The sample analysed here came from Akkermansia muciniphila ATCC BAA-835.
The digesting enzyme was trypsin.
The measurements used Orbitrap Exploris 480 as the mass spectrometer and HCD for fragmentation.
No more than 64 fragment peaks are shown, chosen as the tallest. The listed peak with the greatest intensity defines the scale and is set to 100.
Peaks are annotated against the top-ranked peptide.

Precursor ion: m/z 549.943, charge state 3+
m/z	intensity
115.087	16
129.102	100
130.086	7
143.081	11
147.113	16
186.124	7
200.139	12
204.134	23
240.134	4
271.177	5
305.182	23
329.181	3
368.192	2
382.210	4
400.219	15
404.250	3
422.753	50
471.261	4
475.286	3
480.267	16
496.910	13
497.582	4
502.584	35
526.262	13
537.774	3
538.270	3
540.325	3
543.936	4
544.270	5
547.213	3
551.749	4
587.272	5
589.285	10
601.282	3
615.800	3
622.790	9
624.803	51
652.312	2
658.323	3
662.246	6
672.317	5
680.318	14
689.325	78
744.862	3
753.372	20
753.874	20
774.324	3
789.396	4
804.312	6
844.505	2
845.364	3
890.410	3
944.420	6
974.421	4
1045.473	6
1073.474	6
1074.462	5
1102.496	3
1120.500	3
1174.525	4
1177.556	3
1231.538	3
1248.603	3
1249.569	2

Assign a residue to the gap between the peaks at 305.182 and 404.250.
Here the gap is 99.068, a match for valine (V) with its residue mass of 99.068.

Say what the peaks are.
147.113: y1 +K | 204.134: y2 +G | 305.182: y3 +T | 404.250: y4 +V | 475.286: y5 +A | 844.505: y9 | 422.753: y9 2+ | 480.267: y10 2+ +D | 1177.556: y12 +CD | 589.285: y12 2+ | 1248.603: y13 +A | 624.803: y13 2+ | 689.325: y14 2+ +E | 753.372: y15 2+ +K | 502.584: y15 3+ | 526.262: y16 3+ +A | 143.081: b2 +AA | 271.177: b3 +K | 400.219: b4 +E | 804.312: b8 | 1074.462: b11 +GRG | 587.272: b12 2+ +V | 622.790: b13 2+ +A | 672.317: b14 2+ +V | 129.102: y1-H2O | 130.086: y1-NH3 | 186.124: y2-H2O | 615.800: y13-H2O 2+ | 680.318: y14-H2O 2+ | 744.862: y15-NH3 2+ | 382.210: b4-H2O | 115.087: a2 | 543.936: precursor-H2O 3+ | 544.270: precursor-NH3 3+ | 200.139: int(AK) | 329.181: int(AKE) | 753.874: y15 2+ M+1

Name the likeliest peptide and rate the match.
AAKEACDDGRGVAVTGK (very strong)